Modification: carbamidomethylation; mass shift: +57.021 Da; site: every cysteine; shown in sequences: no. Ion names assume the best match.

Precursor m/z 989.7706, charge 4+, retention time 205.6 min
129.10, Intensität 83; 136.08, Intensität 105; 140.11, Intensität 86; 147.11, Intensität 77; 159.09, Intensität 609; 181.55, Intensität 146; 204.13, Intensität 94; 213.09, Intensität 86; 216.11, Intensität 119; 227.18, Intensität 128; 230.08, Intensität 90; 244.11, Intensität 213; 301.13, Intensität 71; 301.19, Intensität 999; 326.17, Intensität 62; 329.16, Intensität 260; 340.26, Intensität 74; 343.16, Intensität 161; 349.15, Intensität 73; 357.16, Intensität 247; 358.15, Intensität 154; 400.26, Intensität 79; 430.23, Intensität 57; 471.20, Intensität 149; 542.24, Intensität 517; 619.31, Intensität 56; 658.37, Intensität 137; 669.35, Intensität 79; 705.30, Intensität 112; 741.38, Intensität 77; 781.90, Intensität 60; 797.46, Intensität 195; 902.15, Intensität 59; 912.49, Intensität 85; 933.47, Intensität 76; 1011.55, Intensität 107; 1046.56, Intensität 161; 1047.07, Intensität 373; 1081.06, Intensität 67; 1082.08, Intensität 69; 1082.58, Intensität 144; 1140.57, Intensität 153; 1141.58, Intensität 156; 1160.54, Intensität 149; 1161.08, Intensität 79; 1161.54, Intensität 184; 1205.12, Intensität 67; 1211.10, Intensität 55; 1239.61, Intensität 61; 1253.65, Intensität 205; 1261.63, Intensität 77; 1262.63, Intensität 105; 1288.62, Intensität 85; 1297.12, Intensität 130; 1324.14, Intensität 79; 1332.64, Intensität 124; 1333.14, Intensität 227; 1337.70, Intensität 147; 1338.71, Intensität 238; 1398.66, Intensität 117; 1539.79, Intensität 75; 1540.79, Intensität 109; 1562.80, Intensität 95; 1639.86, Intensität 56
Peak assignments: no ion series assigned
Top candidate: unknown
Observed mass: 3955.053 Da

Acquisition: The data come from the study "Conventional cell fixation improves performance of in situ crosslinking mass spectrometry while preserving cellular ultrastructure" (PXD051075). Species listed for the study: Escherichia coli and Homo sapiens. Experimental condition: strain: A549; material: cells; treatment: no fixation; dose: 1 mM labeling reagent; time: 30 min labeling; medium: Ham's F-12K with 10% FBS. The proteins underwent trypsin digestion. Which instrument and fragmentation? Orbitrap Eclipse and HCD.